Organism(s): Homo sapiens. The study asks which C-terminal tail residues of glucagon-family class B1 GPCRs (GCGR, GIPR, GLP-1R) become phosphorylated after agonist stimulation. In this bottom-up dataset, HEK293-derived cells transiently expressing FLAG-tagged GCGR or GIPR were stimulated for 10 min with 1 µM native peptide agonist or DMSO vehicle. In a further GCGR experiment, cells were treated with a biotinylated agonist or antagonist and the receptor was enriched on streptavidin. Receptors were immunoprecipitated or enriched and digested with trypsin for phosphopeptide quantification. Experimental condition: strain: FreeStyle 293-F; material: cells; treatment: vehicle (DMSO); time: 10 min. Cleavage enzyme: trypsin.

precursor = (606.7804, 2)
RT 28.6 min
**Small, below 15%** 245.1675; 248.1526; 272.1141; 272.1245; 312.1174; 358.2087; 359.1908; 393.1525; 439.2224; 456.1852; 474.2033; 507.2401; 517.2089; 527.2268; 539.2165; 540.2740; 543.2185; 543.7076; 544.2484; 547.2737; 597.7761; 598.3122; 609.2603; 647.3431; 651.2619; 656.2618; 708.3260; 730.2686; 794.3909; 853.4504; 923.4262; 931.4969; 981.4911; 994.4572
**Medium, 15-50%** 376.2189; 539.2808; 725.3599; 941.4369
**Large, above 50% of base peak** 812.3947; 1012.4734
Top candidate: AEAESWYQTK
Confidence: very strong
Chemical formula: C54H77N13O19 | Explained intensity: 72% | Bonds covered: 6 of 9 | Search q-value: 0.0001 | Precursor neutral mass: 1211.546 Da | Stretches of unproven order: A1-E2, Q8-K10
Assigned peaks:
- 272.1245: b3
- 358.2087: y3-H2O
- 359.1908: y3-NH3
- 376.2189: y3
- 539.2808: y4
- 597.7761: precursor-H2O 2+
- 656.2618: b6-H2O
- 725.3599: y5
- 794.3909: y6-H2O
- 812.3947: y6
- 923.4262: y7-H2O
- 941.4369: y7
- 994.4572: y8-H2O
- 1012.4734: y8